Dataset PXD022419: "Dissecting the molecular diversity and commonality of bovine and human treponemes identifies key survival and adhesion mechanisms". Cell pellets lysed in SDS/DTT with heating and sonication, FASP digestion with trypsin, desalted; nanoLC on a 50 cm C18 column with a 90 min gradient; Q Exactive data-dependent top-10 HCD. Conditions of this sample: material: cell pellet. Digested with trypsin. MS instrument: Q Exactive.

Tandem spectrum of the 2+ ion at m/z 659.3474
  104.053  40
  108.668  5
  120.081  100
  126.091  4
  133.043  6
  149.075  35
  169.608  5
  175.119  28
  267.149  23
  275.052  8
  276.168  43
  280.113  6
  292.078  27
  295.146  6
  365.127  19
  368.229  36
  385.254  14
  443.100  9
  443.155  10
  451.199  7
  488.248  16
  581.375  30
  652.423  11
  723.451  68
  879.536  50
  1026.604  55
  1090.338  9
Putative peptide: MC[Carbamidomethyl]FGVAAPVPLR
Est. probability: 99%
Calculated monoisotopic mass: 1316.6733 Da | Intensity explained: 71% | Stretches of unproven order: M1-C2, G4-V5, P8-V9, P10-L11
Labelled peaks:
  104.053  40 [imm(M)]
  108.668  5 [?]
  120.081  100 [imm(F)]
  126.091  4 [?]
  133.043  6 [imm(C(cam))]
  149.075  35 [?]
  169.608  5 [?]
  175.119  28 [y1]
  267.149  23 [?]
  275.052  8 [?]
  276.168  43 [?]
  280.113  6 [?]
  292.078  27 [b2]
  295.146  6 [?]
  365.127  19 [int. C[Carbamidomethyl]FG]
  368.229  36 [y3-NH3]
  385.254  14 [y3]
  443.100  9 [?]
  443.155  10 [?]
  451.199  7 [?]
  488.248  16 [?]
  581.375  30 [y5]
  652.423  11 [?]
  723.451  68 [y7]
  879.536  50 [y9]
  1026.604  55 [y10]
  1090.338  9 [?]